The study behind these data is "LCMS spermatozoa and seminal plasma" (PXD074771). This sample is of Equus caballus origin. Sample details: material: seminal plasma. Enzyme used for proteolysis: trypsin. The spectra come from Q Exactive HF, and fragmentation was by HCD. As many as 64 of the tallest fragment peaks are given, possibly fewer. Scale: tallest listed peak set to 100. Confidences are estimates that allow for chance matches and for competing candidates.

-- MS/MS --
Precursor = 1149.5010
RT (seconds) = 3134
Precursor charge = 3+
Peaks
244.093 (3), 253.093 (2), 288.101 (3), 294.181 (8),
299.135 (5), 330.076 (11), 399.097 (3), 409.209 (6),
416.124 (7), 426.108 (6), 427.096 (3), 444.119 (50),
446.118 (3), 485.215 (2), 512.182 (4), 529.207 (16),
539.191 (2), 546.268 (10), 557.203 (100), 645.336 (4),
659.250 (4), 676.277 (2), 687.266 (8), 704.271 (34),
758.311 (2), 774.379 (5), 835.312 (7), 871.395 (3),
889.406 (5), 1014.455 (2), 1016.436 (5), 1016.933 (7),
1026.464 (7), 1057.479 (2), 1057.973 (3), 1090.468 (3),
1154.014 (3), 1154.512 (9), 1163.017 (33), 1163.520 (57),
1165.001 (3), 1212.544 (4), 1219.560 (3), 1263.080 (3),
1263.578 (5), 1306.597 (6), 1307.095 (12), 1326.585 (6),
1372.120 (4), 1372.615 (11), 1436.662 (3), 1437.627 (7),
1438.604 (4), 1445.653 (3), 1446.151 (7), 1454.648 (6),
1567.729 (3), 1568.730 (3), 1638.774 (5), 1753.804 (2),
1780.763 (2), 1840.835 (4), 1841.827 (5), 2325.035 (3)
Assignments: 294.18 is y(2); 409.21 is y(3); 546.27 is y(4); 645.34 is y(5); 774.38 is y(6); 889.41 is y(7); 1026.46 is y(8); 1212.54 is y(9); 1326.59 is y(10); 1454.65 is y(11); 1567.73 is y(12); 1638.77 is y(13); 1753.80 is y(14); 1840.84 is y(15); 1057.48 is y(17)++; 2325.04 is y(19); 1163.02 is y(19)++; 1219.56 is y(20)++; 1263.08 is y(21)++; 1306.60 is y(22)++; 1372.12 is y(23)++; 1445.65 is y(24)++; 330.08 is b(3); 444.12 is b(4); 557.20 is b(5); 704.27 is b(6); 835.31 is b(7); 871.40 is y(7)-H2O; 1437.63 is y(11)-NH3; 1154.01 is y(19)-H2O++; 1154.51 is y(19)-NH3++; 426.11 is b(4)-H2O; 427.10 is b(4)-NH3; 539.19 is b(5)-H2O; 416.12 is a(4); 529.21 is a(5); 676.28 is a(6); 244.09 is internal-EN; 253.09 is internal-HD; 299.14 is internal-PNS; 485.22 is internal-PNSW; 1057.97 is y(17)++ M+1; 1163.52 is y(19)++ M+1; 1263.58 is y(21)++ M+1; 1307.10 is y(22)++ M+1; 1372.62 is y(23)++ M+1; 1446.15 is y(24)++ M+1; 1568.73 is y(12) M+1; 1841.83 is y(15) M+1
Potential peptides:
* C[+39.9949]GENLFMSSIPNSWSDAIQNWHDEVHDFK (prob. 70%)
Neutral mass: 3445.481 Da